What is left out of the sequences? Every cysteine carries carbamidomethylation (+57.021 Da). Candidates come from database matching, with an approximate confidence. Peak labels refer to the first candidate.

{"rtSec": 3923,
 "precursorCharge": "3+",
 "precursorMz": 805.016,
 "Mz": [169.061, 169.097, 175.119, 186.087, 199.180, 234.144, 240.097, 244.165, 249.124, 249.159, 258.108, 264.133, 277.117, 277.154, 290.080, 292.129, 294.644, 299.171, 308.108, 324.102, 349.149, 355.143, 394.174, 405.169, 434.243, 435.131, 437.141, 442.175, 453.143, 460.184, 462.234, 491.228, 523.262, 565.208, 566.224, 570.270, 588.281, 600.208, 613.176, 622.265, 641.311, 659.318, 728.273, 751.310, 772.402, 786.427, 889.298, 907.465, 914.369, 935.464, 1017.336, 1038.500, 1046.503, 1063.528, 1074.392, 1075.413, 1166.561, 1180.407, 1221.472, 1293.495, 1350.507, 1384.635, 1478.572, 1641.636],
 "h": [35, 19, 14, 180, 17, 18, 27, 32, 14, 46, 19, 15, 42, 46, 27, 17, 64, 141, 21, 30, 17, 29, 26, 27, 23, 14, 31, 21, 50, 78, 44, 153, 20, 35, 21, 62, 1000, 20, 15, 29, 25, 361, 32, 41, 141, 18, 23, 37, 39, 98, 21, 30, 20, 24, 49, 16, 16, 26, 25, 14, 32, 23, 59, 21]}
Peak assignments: 234.144 y2 +SK, 394.174 y3 +C, 491.228 y4 +P, 588.281 y5 +P, 294.644 y5^2, 659.318 y6 +A, 772.402 y7 +L, 935.464 y8 +Y, 1063.528 y9 +Q, 186.087 b2 +GQ, 299.171 b3 +L, 462.234 b4 +Y, 622.265 b5 +C, 751.310 b6 +E, 914.369 b7 +Y, 1074.392 b8 +C, 1221.472 b9 +F, 1350.507 b10 +E, 1478.572 b11 +Q, 1641.636 b12 +Y, 570.270 y5-18, 641.311 y6-18, 1046.503 y9-17, 523.262 y9-18^2, 169.061 b2-17, 434.243 a4, 169.097 int. AP, 240.097 int. EQ-18, 249.124 int. FE-28, 249.159 int. LY-28, 258.108 int. EQ, 264.133 int. QY-28, 277.117 int. FE, 277.154 int. LY, 290.080 int. CE, 292.129 int. QY, 308.108 int. CF, 324.102 int. YC, 355.143 int. PPC, 435.131 int. YCE-18, 442.175 int. PPCS, 453.143 int. YCE, 565.208 int. CFEQ, 566.224 int. LYCE, 600.208 int. EYCF, 613.176 int. CEYC
First choice: GQLYCEYCFEQYLAPPCSK
Posterior probability: 0.99
Mods: only the fixed ones
Elemental formula: C107H153N25O33S3
Matched intensity: 87%
Bonds covered: 16 of 18
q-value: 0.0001
Residues whose order the peaks leave open: G1-Q2, S18-K19

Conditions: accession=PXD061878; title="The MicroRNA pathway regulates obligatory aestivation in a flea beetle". The biological material was derived from Psylliodes chrysocephalus. Sample details: material: whole body, adult females (pool of 4). Cleavage enzyme: trypsin. MS2 spectra: HCD, acquired on Q Exactive.